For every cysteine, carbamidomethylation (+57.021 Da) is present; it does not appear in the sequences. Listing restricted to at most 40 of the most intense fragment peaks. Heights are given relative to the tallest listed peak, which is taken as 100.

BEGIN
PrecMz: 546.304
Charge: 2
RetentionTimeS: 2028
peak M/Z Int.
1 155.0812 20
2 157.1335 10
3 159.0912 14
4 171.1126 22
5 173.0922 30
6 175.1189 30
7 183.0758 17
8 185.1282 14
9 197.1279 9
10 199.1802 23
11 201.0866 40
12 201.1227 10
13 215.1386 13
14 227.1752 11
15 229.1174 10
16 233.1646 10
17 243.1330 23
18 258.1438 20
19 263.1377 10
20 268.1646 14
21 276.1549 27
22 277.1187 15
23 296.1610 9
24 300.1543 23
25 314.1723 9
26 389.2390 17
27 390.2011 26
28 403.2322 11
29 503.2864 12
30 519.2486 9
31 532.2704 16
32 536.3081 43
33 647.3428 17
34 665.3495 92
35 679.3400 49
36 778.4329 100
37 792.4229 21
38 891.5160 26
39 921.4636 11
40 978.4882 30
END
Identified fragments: 276.1549 -> y2 +EK, 389.2390 -> y3 +I, 536.3081 -> y4 +F, 665.3495 -> y5 +E, 778.4329 -> y6 +I, 891.5160 -> y7 +I, 201.0866 -> b2 +EA, 314.1723 -> b3 +I, 258.1438 -> y2-H2O, 647.3428 -> y5-H2O, 183.0758 -> b2-H2O, 296.1610 -> b3-H2O, 173.0922 -> a2, 157.1335 -> internal AI-CO, 185.1282 -> internal AI, 199.1802 -> internal II-CO, 215.1386 -> internal IE-CO, 227.1752 -> internal II, 243.1330 -> internal IE, 277.1187 -> internal EF, 390.2011 -> internal IEF, 503.2864 -> internal IIEF
Top hit: EAIIEFIEK - more likely than not, 70% / EALIEFIEK - less likely, 30%

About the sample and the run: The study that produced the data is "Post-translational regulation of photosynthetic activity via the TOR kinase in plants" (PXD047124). Organism: Nicotiana benthamiana. Conditions of this sample: material: leaf; treatment: biotin labelling; time: 2 h; extract: streptavidin enrichment of biotinylated proteins. Proteins were digested with trypsin. Precursors were fragmented using HCD; instrument: Q Exactive.